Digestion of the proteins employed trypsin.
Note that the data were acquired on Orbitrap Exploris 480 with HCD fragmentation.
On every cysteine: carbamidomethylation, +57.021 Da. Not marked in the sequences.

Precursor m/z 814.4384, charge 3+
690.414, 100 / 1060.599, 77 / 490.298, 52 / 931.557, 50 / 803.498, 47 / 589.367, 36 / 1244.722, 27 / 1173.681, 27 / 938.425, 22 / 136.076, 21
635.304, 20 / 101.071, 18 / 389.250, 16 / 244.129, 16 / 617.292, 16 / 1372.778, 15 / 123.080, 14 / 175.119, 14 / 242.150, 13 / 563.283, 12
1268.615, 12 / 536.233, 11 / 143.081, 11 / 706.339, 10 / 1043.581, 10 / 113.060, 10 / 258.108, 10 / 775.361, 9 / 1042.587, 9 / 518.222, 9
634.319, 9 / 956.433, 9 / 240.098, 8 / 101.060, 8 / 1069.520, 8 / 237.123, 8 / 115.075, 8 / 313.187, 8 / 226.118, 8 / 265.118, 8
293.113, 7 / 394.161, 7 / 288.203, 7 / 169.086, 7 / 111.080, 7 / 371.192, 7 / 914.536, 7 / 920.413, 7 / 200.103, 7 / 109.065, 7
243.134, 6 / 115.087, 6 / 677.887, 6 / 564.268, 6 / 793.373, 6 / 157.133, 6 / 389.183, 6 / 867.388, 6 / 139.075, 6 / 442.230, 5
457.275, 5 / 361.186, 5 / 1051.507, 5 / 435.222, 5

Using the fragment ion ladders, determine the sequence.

The neutral mass calculated from the precursor m/z 814.4384 and charge 3+ is 2440.293 Da.

y ladder (C-terminus first), start = water + proton (19.018):
y1 175.119: +156.101 = R
y2 288.203: +113.084 = L/I
y3 389.250: +101.047 = T
y4 490.298: +101.048 = T
y5 589.367: +99.069 = V
y6 690.414: +101.047 = T
y7 803.498: +113.084 = L/I
y8 931.557: +128.059 = Q
y9 1060.599: +129.042 = E
y10 1173.681: +113.082 = L/I
y11 1244.722: +71.041 = A
y12 1372.778: +128.056 = Q
MH+ - last y ion: 1068.52 = unidentified residues

b series from the N-terminal end, starting value H+ (1.007):
b2 143.081: +142.074 = a gap consistent with A + A
b3 244.129: +101.048 = T
b5 536.233: +292.104 = a gap, perhaps E + Y
b6 635.304: +99.071 = V
b7 706.339: +71.035 = A
b8 793.373: +87.034 = S
b9 956.433: +163.060 = Y
b10 1069.520: +113.087 = L/I
b12 1268.615: +199.095 = a gap, perhaps A + Q

Partial sequence: <142.074>T<292.104>VASYLQALEQLTVTTLR. Any L could be I.

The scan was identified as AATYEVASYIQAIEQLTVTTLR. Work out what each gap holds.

142.074 Da is AA, whose residues add up to 142.074.
292.104 Da is YE, whose residues add up to 292.106.
The whole peptide comes to 2440.285 Da, against 2440.293 measured.

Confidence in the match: 99%
Ion assignments:
175.12: y1
288.20: y2
389.25: y3
490.30: y4
589.37: y5
690.41: y6
803.50: y7
931.56: y8
1060.60: y9
1173.68: y10
1244.72: y11
1372.78: y12
143.08: b2
244.13: b3
536.23: b5
635.30: b6
706.34: b7
793.37: b8
956.43: b9
1069.52: b10
1268.62: b12
914.54: y8-NH3
457.28: y8-H2O 2+
1042.59: y9-H2O
1043.58: y9-NH3
677.89: y12-H2O 2+
226.12: b3-H2O
389.18: b4-H2O
518.22: b5-H2O
617.29: b6-H2O
775.36: b8-H2O
938.43: b9-H2O
1051.51: b10-H2O
115.09: a2
200.10: int. QA
237.12: int. TY-CO
240.10: int. EQ-H2O
242.15: int. IQ
243.13: int. IE
258.11: int. EQ
265.12: int. TY
293.11: int. YE
313.19: int. IQA
371.19: int. IEQ
394.16: int. TYE
435.22: int. ASYI
442.23: int. QAIE
101.07: imm Q
136.08: imm Y